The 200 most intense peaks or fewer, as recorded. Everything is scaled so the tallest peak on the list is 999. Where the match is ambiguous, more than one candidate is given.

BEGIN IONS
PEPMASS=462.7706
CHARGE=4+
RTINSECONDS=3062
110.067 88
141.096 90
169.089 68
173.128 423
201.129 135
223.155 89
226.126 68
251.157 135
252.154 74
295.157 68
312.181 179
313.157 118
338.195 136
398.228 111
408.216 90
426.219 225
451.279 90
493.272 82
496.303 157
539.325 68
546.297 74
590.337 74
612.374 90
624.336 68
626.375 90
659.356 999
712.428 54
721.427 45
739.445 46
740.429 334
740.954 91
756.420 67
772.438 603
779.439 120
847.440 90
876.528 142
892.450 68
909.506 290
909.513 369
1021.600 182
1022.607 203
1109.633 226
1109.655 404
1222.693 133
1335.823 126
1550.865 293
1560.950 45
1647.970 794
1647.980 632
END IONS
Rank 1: SLPAGSLISLHIYALHR [99%]
Molecular formula: C85H138N24O22; Precursor mass error: +6.2 ppm; Bonds covered: 11 of 16; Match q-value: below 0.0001; Organism: Mus musculus; Order not fixed by the main ion series: S1-L2, G5-L7, A14-L15, H16-R17
Peak identities:
173.128,a2
295.157,y2-NH3
312.181,y2
496.303,y4
539.325,internal PAGSLI
659.356,y5
721.427,b8-H2O
739.445,b8
740.429,y13(2+)
772.438,y6
909.506,y7
1022.607,y8
1109.633,y9
1222.693,y10
1550.865,y14
1647.970,y15

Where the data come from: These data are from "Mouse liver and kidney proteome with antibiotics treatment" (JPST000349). Sample species: Mus musculus. Cleaved with trypsin. These spectra were measured on TripleTOF 5600.